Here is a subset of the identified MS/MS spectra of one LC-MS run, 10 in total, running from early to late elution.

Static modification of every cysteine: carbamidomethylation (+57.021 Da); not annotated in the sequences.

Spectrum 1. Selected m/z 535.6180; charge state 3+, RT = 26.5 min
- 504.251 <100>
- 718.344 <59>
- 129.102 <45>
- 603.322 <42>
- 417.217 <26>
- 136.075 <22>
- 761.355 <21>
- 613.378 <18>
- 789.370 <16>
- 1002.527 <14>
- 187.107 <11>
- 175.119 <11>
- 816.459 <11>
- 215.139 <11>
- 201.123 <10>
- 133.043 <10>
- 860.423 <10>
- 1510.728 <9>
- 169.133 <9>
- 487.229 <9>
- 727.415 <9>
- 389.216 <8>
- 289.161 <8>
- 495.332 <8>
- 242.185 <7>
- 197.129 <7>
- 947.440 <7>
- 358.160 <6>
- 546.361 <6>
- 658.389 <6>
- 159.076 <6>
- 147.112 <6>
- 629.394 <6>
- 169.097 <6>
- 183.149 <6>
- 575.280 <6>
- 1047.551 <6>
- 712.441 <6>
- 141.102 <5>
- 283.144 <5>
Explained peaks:
504.251 → y4
718.344 → y6
603.322 → y5
417.217 → y3
136.075 → Imm-Y
789.370 → y7
1002.527 → b10
187.107 → int(VS)
175.119 → y1
816.459 → b8
860.423 → y8
169.133 → int(PV-CO)
487.229 → y4-NH3
727.415 → b7-H2O
289.161 → y2
495.332 → b5
242.185 → b2
197.129 → int(PV)
947.440 → y9
658.389 → b6
159.076 → int(SA)
169.097 → int(VS-H2O)
575.280 → int(PVGYSA)
Best candidate: KIPVGYSAADVSQNR, 0.99
Elemental formula: C69H113N21O23
Backbone bonds with an ion: 11 of 14
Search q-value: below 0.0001
Protein match: 1,3-beta-glucanosyltransferase (SMACR_03229, A0A8S8ZY83)
Protein's organism: Sordaria macrospora

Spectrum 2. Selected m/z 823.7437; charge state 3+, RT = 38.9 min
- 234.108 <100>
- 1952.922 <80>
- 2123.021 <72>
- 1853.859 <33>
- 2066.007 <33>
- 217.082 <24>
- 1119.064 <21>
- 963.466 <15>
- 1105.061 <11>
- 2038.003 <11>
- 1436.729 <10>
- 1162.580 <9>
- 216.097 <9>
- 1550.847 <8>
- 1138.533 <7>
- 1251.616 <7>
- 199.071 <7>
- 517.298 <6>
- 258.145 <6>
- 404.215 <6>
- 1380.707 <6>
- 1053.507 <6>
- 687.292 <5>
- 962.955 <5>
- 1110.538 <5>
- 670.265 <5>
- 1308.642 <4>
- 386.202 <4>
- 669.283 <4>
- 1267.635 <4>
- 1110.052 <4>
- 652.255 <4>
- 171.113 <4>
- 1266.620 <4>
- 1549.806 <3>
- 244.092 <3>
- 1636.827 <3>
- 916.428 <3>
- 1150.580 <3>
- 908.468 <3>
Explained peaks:
234.108 → y2
1952.922 → b20
2123.021 → b22
1853.859 → b19
2066.007 → b21
217.082 → y2-NH3
2038.003 → a21
216.097 → y2-H2O
517.298 → y5
258.145 → int(GIS)
404.215 → y4
1053.507 → b22-NH3(2+)
687.292 → b7
670.265 → b7-NH3
386.202 → y4-H2O
669.283 → b7-H2O
1110.052 → b23-NH3(2+)
171.113 → int(IG)
244.092 → int(NE)
1636.827 → b17
916.428 → b9
Best candidate: GGNEESLKTGNAGPRPACGVIGISQ, 0.90
Elemental formula: C101H169N33O37S
Backbone bonds with an ion: 8 of 24
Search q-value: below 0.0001
Protein match: Superoxide dismutase [Cu-Zn] (SMACR_05035, A0A8S9A5J0)
Protein's organism: Sordaria macrospora

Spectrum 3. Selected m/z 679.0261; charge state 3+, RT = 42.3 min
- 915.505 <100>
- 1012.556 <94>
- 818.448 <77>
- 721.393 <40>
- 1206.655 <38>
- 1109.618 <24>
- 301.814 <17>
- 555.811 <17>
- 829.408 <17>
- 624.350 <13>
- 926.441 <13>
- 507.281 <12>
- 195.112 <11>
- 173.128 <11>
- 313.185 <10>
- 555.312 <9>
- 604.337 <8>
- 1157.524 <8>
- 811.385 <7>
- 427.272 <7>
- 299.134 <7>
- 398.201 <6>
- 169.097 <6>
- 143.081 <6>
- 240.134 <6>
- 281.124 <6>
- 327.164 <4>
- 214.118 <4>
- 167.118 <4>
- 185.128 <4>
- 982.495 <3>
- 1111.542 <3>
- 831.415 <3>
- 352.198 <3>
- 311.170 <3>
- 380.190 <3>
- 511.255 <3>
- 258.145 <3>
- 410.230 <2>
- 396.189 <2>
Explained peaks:
915.505 → y9
1012.556 → y10
818.448 → y8
721.393 → y7
1206.655 → y12
1109.618 → y11
829.408 → b10
624.350 → y6
926.441 → b11
195.112 → int(PP)
555.312 → y11(2+)
811.385 → b10-H2O
299.134 → b4-H2O
398.201 → b5-H2O
169.097 → int(PA)
143.081 → b2
240.134 → int(PAA)
327.164 → int(SPAA)
167.118 → int(PP-CO)
352.198 → y3-NH3
Best candidate: AASSVSSPAAPPPPPPPSAPPR, 0.90
Elemental formula: C91H143N25O28
Backbone bonds with an ion: 8 of 21
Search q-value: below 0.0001
Protein match: WH2 domain-containing protein (SMACR_02821, A0A8S9A016)
Protein's organism: Sordaria macrospora

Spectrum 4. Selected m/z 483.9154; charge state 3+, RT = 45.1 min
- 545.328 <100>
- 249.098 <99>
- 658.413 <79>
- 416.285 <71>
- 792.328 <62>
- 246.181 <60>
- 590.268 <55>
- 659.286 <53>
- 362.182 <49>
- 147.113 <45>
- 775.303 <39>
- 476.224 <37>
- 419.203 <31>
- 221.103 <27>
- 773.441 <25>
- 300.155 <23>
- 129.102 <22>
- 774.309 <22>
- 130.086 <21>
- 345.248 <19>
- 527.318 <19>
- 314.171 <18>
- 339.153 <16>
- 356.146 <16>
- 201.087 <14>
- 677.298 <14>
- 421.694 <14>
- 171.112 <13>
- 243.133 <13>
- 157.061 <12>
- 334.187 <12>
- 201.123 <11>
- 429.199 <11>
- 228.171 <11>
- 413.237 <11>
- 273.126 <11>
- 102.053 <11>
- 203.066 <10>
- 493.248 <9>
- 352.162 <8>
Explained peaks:
545.328 → y5
249.098 → b2
658.413 → y6
416.285 → y4
792.328 → b8
246.181 → y2
590.268 → b6
659.286 → b7-H2O
362.182 → b3
147.113 → y1
775.303 → b8-NH3
476.224 → b5
419.203 → b4
221.103 → a2
773.441 → y7
300.155 → int(EAV)
129.102 → y1-H2O
774.309 → b8-H2O
130.086 → y1-NH3
345.248 → y3
527.318 → y5-H2O
314.171 → int(LEA)
339.153 → b7(2+)
201.087 → int(EA)
677.298 → b7
171.112 → int(IG)
243.133 → int(LE)
334.187 → a3
429.199 → int(DLEA)
228.171 → y2-H2O
413.237 → int(LEAV)
102.053 → Imm-E
203.066 → int(SD)
Best candidate: (-17.03)-QHIGGNSDLEAVVK, 0.99
Elemental formula: C62H100N18O22
Backbone bonds with an ion: 12 of 13
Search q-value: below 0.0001
Protein match: Glutaredoxin domain-containing protein (SMACR_03922, A0A8S9A1F4)
Protein's organism: Sordaria macrospora

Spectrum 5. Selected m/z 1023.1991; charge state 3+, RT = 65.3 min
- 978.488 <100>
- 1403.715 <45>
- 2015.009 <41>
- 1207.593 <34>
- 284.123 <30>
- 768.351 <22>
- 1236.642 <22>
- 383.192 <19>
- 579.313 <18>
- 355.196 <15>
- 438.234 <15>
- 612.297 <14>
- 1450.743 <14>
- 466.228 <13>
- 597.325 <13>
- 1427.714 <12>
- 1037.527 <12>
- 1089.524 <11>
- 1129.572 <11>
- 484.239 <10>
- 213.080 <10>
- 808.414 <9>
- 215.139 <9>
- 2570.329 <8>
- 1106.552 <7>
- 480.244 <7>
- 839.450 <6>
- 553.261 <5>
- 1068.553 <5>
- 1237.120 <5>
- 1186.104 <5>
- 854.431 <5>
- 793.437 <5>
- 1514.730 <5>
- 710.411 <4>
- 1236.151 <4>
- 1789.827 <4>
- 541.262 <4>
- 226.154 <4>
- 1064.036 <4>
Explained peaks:
978.488 → y9
1403.715 → y13
2015.009 → y18
1207.593 → y11
284.123 → int(PDA)
768.351 → y7
383.192 → int(PDAV)
579.313 → b6-H2O
355.196 → int(EPK)
438.234 → y4
612.297 → int(PKEEQ)
597.325 → b6
1089.524 → y10-NH3
484.239 → int(EPKE)
215.139 → b2
2570.329 → y23
1106.552 → y10
480.244 → b5-H2O
553.261 → y5
793.437 → b8-H2O
541.262 → int(PISQD)
226.154 → int(PK)
Best candidate: TLPDAVTIIEPKEEQPVTQPISQDYGAK, 0.90
Elemental formula: C136H219N33O47
Backbone bonds with an ion: 11 of 27
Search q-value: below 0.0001
Protein match: 40S ribosomal protein S3 (SMACR_01921, A0A8S8ZF38)
Protein's organism: Sordaria macrospora

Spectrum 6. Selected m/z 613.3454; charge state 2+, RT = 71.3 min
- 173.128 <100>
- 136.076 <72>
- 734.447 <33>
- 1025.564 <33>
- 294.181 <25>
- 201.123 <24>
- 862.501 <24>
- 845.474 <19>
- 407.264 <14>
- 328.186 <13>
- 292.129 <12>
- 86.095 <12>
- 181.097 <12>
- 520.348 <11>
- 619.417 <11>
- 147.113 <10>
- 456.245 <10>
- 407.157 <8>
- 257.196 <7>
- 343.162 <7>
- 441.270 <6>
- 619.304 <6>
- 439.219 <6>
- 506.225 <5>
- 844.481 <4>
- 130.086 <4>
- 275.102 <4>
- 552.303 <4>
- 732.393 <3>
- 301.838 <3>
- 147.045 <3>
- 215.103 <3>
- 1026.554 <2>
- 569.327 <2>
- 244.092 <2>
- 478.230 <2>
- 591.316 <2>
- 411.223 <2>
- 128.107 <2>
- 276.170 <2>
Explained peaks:
173.128 → a2
136.076 → Imm-Y
734.447 → y6
1025.564 → y8
294.181 → y2
201.123 → b2
862.501 → y7
845.474 → y7-NH3
407.264 → y3
328.186 → int(DVL)
292.129 → int(YQ)
86.095 → Imm-L/I
520.348 → y4
619.417 → y5
147.113 → y1
456.245 → int(QDVL)
407.157 → int(YQD)
343.162 → int(QDV)
441.270 → int(DVLI)
506.225 → int(YQDV)
130.086 → y1-NH3
215.103 → int(DV)
244.092 → int(QD)
276.170 → y2-H2O
Best candidate: SLYQDVLIFK, 0.99
Elemental formula: C59H92N12O16
Backbone bonds with an ion: 8 of 9
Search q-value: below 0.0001
Protein match: PABS domain-containing protein (SMACR_06606, A0A8S8ZQ55)
Protein's organism: Sordaria macrospora

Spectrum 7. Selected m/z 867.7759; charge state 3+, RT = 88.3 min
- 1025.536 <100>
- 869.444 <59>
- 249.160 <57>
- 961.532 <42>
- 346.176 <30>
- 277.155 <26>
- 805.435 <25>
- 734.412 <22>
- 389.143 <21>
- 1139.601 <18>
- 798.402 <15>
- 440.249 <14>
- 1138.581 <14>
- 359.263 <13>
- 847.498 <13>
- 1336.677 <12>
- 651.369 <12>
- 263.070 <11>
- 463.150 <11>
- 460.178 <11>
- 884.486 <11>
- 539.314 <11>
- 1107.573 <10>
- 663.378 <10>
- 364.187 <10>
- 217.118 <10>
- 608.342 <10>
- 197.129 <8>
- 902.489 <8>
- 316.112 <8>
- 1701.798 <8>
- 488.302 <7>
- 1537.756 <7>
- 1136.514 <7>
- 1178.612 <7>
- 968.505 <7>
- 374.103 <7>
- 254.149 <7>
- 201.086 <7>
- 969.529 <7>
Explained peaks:
1025.536 → y9
869.444 → y7
249.160 → a2
961.532 → y9-CH4SO
346.176 → b3-H2O
277.155 → b2
798.402 → y6
359.263 → y3
1336.677 → y12-CH4SO
651.369 → y5
263.070 → int(DM(+15.99))
463.150 → int(AEDM(+15.99))
884.486 → b9-H2O
364.187 → b3
197.129 → int(PV)
902.489 → b9
316.112 → int(AED)
488.302 → y4
968.505 → y8
254.149 → int(GPV)
201.086 → int(AE)
Best candidate: IYSVSGPVVVAEDM(+15.99)IGVAM(+15.99)YELVK, 0.90
Elemental formula: C117H189N25O37S2
Backbone bonds with an ion: 10 of 23
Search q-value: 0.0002
Protein match: V-type proton ATPase catalytic subunit A (SMACR_07533, A0A8S8ZUJ3)
Protein's organism: Sordaria macrospora
Likely interfering peptide: FRELPYTTETGEAEMIALEFVR, charge 3, m/z 868.10; its peaks: y5 663.378, y6 734.412, y7 847.498, y10 1178.612

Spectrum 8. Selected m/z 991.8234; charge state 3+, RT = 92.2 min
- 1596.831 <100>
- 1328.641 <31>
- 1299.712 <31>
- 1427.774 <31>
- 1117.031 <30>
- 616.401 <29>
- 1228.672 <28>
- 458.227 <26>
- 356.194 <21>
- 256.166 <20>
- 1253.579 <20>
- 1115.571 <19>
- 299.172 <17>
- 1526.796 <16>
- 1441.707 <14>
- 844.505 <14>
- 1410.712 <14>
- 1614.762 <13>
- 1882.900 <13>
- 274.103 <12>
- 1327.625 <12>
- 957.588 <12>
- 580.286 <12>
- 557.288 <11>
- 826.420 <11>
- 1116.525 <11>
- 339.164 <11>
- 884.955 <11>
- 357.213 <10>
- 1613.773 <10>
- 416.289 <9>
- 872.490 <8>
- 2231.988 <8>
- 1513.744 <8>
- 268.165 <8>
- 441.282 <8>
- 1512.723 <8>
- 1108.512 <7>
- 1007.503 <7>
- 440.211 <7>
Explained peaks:
1596.831 → y14
616.401 → y6
356.194 → b4
299.172 → b3
844.505 → y8
1882.900 → y17
957.588 → y9
1116.525 → y19(2+)
339.164 → b4-NH3
357.213 → y7-H2O(2+)
416.289 → y4
Best candidate: AQVGISSVWYDGNPCNMHLLDLSGLVK, 0.90
Elemental formula: C131H205N35O40S2
Backbone bonds with an ion: 9 of 26
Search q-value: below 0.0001

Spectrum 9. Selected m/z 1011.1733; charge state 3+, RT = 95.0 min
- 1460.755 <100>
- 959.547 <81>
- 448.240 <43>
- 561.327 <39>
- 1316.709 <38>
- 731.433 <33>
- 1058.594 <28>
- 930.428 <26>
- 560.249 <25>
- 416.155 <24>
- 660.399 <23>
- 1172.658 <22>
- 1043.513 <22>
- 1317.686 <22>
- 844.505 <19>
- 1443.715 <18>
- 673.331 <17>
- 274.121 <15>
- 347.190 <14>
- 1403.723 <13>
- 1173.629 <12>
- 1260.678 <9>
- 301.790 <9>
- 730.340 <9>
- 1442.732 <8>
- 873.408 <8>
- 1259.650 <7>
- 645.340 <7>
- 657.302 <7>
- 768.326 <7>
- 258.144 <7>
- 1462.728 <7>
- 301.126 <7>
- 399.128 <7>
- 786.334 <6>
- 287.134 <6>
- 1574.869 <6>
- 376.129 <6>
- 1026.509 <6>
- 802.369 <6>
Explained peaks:
1460.755 → y15
959.547 → y9
448.240 → y4
561.327 → y5
1316.709 → y13
731.433 → y7
1058.594 → y10
930.428 → b9
560.249 → b5
416.155 → int(WND)
660.399 → y6
1172.658 → y11
1043.513 → b10
844.505 → y8
1443.715 → y15-NH3
673.331 → b6
274.121 → b2
347.190 → y3
1403.723 → y14
1442.732 → y15-H2O
873.408 → b8
645.340 → a6
258.144 → y2-H2O
301.126 → int(WN)
287.134 → int(SQA)
376.129 → int(CSQ)
1026.509 → b10-NH3
802.369 → b7
Best candidate: LCSQAIEAGIWNDLGSGSNVDLAVITAEK, 0.99
Elemental formula: C130H211N35O46S
Backbone bonds with an ion: 19 of 28
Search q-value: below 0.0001
Protein match: proteasome endopeptidase complex (SMACR_04903, A0A8S8ZRG3)
Protein's organism: Sordaria macrospora

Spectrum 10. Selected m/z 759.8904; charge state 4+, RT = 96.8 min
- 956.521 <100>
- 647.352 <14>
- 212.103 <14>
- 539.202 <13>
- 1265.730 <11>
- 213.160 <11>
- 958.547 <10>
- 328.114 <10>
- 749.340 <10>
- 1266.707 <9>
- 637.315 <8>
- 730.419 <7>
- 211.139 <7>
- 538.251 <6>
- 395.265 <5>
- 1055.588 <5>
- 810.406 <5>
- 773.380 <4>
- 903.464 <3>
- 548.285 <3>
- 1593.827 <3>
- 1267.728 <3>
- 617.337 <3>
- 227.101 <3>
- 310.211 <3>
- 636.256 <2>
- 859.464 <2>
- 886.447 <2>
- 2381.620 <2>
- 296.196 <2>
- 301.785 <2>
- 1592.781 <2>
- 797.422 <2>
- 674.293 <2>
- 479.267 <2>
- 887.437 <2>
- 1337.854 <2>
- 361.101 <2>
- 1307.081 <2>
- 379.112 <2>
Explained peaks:
956.521 → y8
647.352 → int(PEIAHV)
212.103 → int(PN)
1265.730 → y11
213.160 → b2
328.114 → int(PDD)
637.315 → int(PDDPLV)
730.419 → y6
538.251 → int(PDDPL)
395.265 → b4-H2O
1055.588 → y9
548.285 → int(PEIAH)
617.337 → y5
227.101 → int(PE)
310.211 → int(PLV)
859.464 → y7
886.447 → b8-H2O
361.101 → int(CSM-H2O)
379.112 → int(CSM)
Best candidate: VLLSICSMLTDPNPDDPLVPEIAHVYK, 0.90
Elemental formula: C136H218N32O42S2
Backbone bonds with an ion: 7 of 26
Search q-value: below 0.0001
Protein match: Ubiquitin-conjugating enzyme E2-16 kDa (SMACR_08740, A0A8S8ZYI9)
Protein's organism: Sordaria macrospora

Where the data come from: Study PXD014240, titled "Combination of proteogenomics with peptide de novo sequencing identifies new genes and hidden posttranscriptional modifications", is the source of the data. Origin (species): Sordaria macrospora. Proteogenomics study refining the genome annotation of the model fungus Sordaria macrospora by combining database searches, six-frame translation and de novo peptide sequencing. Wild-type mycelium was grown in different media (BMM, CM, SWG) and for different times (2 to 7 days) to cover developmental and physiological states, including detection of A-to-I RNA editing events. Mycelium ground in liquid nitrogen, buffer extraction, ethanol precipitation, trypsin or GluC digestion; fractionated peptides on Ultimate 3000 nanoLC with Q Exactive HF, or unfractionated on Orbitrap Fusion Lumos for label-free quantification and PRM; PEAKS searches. Experimental condition: strain: R19027 (wild type); genotype: wild type; genome: PRJNA391581; material: mycelium; time: 7 days; medium: BMM liquid medium; method: trypsin digestion, pH 8. The digesting enzyme was trypsin.